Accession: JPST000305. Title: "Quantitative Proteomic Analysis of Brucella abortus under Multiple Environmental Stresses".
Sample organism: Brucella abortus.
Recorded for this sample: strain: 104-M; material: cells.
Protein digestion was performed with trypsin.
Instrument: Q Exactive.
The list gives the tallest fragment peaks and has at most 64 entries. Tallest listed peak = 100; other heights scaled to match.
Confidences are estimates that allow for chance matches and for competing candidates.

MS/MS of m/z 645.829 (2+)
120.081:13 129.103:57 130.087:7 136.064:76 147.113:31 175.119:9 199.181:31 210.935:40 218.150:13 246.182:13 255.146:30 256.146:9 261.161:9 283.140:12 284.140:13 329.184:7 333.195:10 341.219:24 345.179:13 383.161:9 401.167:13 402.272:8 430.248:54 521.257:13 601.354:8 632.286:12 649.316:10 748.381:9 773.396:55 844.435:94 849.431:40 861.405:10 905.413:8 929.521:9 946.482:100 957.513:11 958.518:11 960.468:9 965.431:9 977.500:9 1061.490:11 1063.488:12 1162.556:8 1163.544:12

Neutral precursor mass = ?
Neutral mass = 2 × (m/z − 1.00728) = 1289.643 Da.

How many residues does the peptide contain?
11 amino acid residues.

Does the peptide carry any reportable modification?
Modifications to report: none.

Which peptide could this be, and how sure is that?
1. KTDPGQSFPWK [0.99]

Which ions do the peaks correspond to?
946.482: y8
129.103: y1-H2O
430.248: y3
849.431: y7
147.113: y1
345.179: b3
120.081: imm. F
283.140: internal PGQ
1061.490: y9
861.405: b8
333.195: y2
1162.556: y10
130.087: y1-NH3

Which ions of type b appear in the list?
b3 and b8.

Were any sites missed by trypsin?
1; cleavage was missed after K1.

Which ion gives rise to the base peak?
Ion: y8. m/z: 946.482. Corresponds to the last 8 residues (PGQSFPWK), charge 1+.

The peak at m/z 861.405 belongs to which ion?
m/z 861.405 is due to b8, that is, the first 8 residues (KTDPGQSF), charge 1+.